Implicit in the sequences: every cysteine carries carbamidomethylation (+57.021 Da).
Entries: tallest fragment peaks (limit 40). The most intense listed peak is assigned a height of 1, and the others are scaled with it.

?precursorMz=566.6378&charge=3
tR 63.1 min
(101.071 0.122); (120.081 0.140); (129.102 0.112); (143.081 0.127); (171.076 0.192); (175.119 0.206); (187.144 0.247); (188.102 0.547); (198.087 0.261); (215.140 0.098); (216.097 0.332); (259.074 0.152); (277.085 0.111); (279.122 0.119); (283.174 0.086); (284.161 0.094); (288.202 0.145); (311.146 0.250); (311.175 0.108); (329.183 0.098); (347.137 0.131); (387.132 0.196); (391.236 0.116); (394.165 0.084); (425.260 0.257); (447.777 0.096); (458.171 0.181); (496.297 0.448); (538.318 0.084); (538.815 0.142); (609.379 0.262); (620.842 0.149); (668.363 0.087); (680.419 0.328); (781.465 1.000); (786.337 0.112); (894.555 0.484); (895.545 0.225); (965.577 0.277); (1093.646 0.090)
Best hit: NTIEM(ox)QAITALAHLR, 0.99
PTMs: oxidation on M5 | Molecular formula: C72H124N22O23S | Error: -0.9 ppm | Intensity explained: 76% | Bond coverage: 13 of 14 | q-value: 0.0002 | Protein match: GTP-binding protein 4 (Gtpbp4, Q99ME9) | Residues: 234-248 | Species: Mus musculus | Neutral mass: 1696.892 Da
Ions assigned:
(101.071 0.122) "imm(Q)"; (120.081 0.140) "unassigned"; (129.102 0.112) "unassigned"; (143.081 0.127) "unassigned"; (171.076 0.192) "unassigned"; (175.119 0.206) "y1"; (187.144 0.247) "internal TI-CO"; (188.102 0.547) "a2"; (198.087 0.261) "b2-H2O"; (215.140 0.098) "internal TI"; (216.097 0.332) "b2"; (259.074 0.152) "internal EM(ox)-H2O"; (277.085 0.111) "internal EM(ox)"; (279.122 0.119) "unassigned"; (283.174 0.086) "unassigned"; (284.161 0.094) "unassigned"; (288.202 0.145) "y2"; (311.146 0.250) "unassigned"; (311.175 0.108) "unassigned"; (329.183 0.098) "b3"; (347.137 0.131) "internal M(ox)QA"; (387.132 0.196) "unassigned"; (391.236 0.116) "y7 2+"; (394.165 0.084) "unassigned"; (425.260 0.257) "y3"; (447.777 0.096) "y8 2+"; (458.171 0.181) "unassigned"; (496.297 0.448) "y4"; (538.318 0.084) "y10-H2O 2+"; (538.815 0.142) "y10-NH3 2+"; (609.379 0.262) "y5"; (620.842 0.149) "y11 2+"; (668.363 0.087) "unassigned"; (680.419 0.328) "y6"; (781.465 1.000) "y7"; (786.337 0.112) "b7-H2O"; (894.555 0.484) "y8"; (895.545 0.225) "unassigned"; (965.577 0.277) "y9"; (1093.646 0.090) "y10"

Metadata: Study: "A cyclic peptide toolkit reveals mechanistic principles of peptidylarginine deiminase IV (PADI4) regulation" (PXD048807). Material from Mus musculus was analysed. The study develops cyclic peptide modulators of the citrullinating enzyme PADI4. A biotinylated inert PADI4 binder (bio-PADI4_7) or its scrambled control was used to pull down PADI4 and its interacting proteins from mouse embryonic stem cells stably expressing human PADI4. The cells were grown in serum medium or in KSR/2i medium, which activates PADI4, in triplicate. The sample was digested using trypsin. Which instrument and fragmentation? Q Exactive and HCD.